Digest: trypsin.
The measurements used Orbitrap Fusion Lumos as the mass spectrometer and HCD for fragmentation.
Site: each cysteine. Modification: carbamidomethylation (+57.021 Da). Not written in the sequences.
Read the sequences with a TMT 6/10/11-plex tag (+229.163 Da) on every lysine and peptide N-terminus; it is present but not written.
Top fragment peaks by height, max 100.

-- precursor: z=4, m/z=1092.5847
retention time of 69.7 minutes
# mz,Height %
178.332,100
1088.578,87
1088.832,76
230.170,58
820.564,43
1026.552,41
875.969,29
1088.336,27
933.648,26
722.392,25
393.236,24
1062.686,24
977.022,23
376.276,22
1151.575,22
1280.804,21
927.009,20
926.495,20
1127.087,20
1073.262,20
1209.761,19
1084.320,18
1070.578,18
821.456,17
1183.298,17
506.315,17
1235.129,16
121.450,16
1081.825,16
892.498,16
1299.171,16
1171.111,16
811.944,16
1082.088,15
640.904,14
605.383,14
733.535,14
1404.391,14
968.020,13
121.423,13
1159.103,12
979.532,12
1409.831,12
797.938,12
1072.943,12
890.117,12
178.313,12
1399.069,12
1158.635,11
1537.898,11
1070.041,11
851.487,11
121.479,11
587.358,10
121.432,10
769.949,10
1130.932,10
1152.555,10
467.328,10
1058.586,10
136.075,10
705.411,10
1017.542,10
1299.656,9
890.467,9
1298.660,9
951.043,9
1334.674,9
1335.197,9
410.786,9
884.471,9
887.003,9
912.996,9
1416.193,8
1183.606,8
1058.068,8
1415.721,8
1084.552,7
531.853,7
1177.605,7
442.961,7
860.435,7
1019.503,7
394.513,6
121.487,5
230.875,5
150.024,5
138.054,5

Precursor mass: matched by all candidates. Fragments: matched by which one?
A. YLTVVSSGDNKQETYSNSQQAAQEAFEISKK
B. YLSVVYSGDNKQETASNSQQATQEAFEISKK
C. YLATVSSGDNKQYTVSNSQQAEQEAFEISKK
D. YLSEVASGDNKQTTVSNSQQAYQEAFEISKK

YLSEVASGDNKQTTVSNSQQAYQEAFEISKK, listed as D.

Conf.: almost certain, 99%
Labelled peaks:
376.276,y1 +K
733.535,y2 +K
820.564,y3 +S
410.786,y3++
933.648,y4 +I
467.328,y4++
1062.686,y5 +E
531.853,y5++
1209.761,y6 +F
605.383,y6++
1280.804,y7 +A
640.904,y7++
1409.831,y8 +E
705.411,y8++
1537.898,y9 +Q
1058.068,y14++
1158.635,y16++ +SN
393.236,b1 +Y
506.315,b2 +L
722.392,b4 +SE
821.456,b5 +V
892.498,b6 +A
979.532,b7 +S
1151.575,b9 +GD
811.944,b11++ +NK
875.969,b12++ +Q
926.495,b13++ +T
977.022,b14++ +T
1026.552,b15++ +V
1127.087,b17++ +SN
1298.660,b20++ +SQQ
1415.721,b22++ +AY
968.020,b14-H2O++
1017.542,b15-H2O++
1088.336,precursor-NH3++++
136.075,imm(Y)
230.170,tag ion
1088.578,precursor-NH3++++ iso1
1088.832,precursor-NH3++++ iso2
1299.171,b20++ iso1